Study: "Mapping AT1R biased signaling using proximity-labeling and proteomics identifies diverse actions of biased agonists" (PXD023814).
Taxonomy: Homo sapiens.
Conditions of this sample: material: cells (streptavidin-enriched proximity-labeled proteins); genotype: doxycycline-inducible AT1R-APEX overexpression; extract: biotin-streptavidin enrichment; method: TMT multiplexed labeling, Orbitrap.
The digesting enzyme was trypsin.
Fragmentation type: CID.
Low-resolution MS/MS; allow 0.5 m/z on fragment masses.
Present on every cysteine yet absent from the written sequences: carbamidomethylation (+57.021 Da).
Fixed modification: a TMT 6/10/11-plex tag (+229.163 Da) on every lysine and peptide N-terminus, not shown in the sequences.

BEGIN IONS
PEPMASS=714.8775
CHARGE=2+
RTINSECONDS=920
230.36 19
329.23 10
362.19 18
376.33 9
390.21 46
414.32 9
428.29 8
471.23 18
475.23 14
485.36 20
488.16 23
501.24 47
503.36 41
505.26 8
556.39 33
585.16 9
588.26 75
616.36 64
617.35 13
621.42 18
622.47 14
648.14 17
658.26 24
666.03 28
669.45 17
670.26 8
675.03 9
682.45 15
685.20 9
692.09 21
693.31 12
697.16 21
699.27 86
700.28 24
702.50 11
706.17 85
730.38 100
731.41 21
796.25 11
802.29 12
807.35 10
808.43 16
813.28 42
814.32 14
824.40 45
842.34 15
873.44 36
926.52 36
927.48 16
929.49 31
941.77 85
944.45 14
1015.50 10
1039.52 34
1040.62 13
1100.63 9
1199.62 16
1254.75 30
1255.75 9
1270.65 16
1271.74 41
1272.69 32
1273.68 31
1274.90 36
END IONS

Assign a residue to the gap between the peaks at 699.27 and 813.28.
With a residue mass of 114.04, asparagine (N) matches the gap of 114.01.

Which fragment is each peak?
mz,ion
488.16,y4
699.27,y6 +PN
813.28,y7 +N
926.52,y8 +L
1039.52,y9 +L
390.21,b1 +C
503.36,b2 +L
616.36,b3 +L
730.38,b4 +N
1254.75,b9
471.23,y4-NH3
585.16,y5-NH3
485.36,b2-H2O
362.19,a1
475.23,a2
588.26,a3
702.50,a4
706.17,p-H2O^2
617.35,b3 iso1
700.28,y6 iso1
731.41,b4 iso1
814.32,y7 iso1
927.48,y8 iso1
1040.62,y9 iso1
1255.75,b9 iso1

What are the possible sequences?
CLLNPNPSER (0.99)

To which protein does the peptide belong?
Inactive tyrosine-protein kinase PEAK1 (PEAK1, Q9H792), residues 1644 to 1653.

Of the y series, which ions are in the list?
y4, y6, y7, y8 and y9.

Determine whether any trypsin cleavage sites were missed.
No site was missed.